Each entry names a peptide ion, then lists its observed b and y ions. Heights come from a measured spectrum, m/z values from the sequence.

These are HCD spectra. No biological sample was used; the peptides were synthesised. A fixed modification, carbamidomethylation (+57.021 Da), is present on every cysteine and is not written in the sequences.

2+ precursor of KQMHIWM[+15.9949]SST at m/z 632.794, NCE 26
1058.491, 20 b8
1008.428, 12 y8
971.459, 29 b7
877.387, 15 y7
824.424, 42 b6
638.344, 100 b5
573.265, 97 b9(2+)
529.749, 89 b8(2+)
525.260, 39 b4
486.233, 89 b7(2+)
441.165, 17 y4
412.715, 12 b6(2+)
388.201, 18 b3
294.130, 11 y3
257.161, 7 b2
207.098, 22 y2
120.066, 45 y1

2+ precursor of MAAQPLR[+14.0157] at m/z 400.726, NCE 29
669.404, 66 y6
598.367, 96 y5
527.330, 28 y4
402.181, 2 b4
399.271, 100 y3
302.219, 2 y2
274.122, 17 b3
203.085, 49 b2
189.135, 35 y1

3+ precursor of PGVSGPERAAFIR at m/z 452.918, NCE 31
630.346, 100 y12(2+)
601.836, 24 y11(2+)
577.346, 2 y5
552.301, 44 y10(2+)
508.785, 11 y9(2+)
506.309, 2 y4
480.275, 3 y8(2+)
367.227, 3 y6(2+)
254.150, 3 b3
175.119, 8 y1
155.081, 17 b2

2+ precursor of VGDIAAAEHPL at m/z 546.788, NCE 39
993.500, 6 y10
936.479, 1 y9
821.452, 3 y8
708.367, 24 y7
637.330, 17 y6
566.293, 8 y5
495.256, 4 y4
456.245, 2 b5
411.229, 2 y8(2+)
385.208, 2 b4
366.214, 21 y3
272.124, 100 b3
229.155, 37 y2
157.097, 18 b2
132.102, 1 y1

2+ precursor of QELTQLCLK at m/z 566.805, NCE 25
1004.544, 9 y8
986.498, 2 b8
875.502, 68 y7
762.418, 100 y6
713.383, 3 b6
661.370, 76 y5
600.299, 2 b5
533.312, 83 y4
472.240, 6 b4
438.255, 23 y7(2+)
420.228, 56 y3
381.713, 28 y6(2+)
371.193, 16 b3
331.189, 3 y5(2+)
260.197, 21 y2
258.108, 45 b2
147.113, 26 y1